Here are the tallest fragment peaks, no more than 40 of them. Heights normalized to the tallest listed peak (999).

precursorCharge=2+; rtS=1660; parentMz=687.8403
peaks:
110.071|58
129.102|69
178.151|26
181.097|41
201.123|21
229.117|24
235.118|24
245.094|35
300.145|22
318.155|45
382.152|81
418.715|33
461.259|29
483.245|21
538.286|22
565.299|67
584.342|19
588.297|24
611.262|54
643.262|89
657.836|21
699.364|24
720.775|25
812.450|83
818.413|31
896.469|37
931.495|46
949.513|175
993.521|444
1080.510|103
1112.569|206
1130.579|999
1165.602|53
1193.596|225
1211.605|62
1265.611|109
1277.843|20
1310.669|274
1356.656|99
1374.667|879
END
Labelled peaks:
  538.29 y4
  896.47 y7
  993.52 y8
  1130.58 y9
  245.09 b2
  382.15 b3
  483.25 b8^2+
  1080.51 b9
  1193.60 b10
  1112.57 y9-18
  181.10 b2-64
  318.16 b3-64
  588.30 b10-18^2+
  1165.60 a10
  1374.67 prec
  201.12 int(DL-28)
  229.12 int(DL)
  235.12 int(PH)
  699.36 int(PETKKD)
  110.07 imm H
Top candidate: M(ox)PHPETKKDLY - very strong
PTMs: oxidation on M1 | Formula: C61H95N15O19S | Monoisotopic mass: 1373.6649 Da | Mass error: +0.8 ppm | Share of listed intensity explained: 71% | Cleavages seen: 7 of 10 | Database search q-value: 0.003 | Protein: Bifunctional 3'-phosphoadenosine 5'-phosphosulfate synthase 2 (PAPSS2, O95340) | Residues whose order the peaks leave open: M1-P2, E5-K7

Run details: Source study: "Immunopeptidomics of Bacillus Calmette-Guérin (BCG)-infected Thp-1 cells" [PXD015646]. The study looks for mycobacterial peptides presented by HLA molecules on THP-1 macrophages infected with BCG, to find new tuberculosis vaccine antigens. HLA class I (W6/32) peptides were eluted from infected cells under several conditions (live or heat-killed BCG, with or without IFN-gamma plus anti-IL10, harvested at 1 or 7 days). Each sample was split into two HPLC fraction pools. PMA-differentiated THP-1 cells infected with BCG-GFP; lysis, immunoprecipitation with W6/32 (HLA class I), acid elution, RP-HPLC cleanup into two pooled fractions (odd/even); nanoLC-MS/MS on Orbitrap Fusion Lumos, HCD, searched with no enzyme specificity. Experimental condition: organism: Homo sapiens infected with Mycobacterium bovis BCG; strain: THP-1; material: macrophage-like cells (PMA-differentiated); treatment: infection with BCG-GFP; extract: HLA class I-bound peptides (W6/32 immunoprecipitation); fraction: pooled even HPLC fractions. No digest: the peptides were measured without adding a protease. Mass spectrometer used: Orbitrap Fusion Lumos.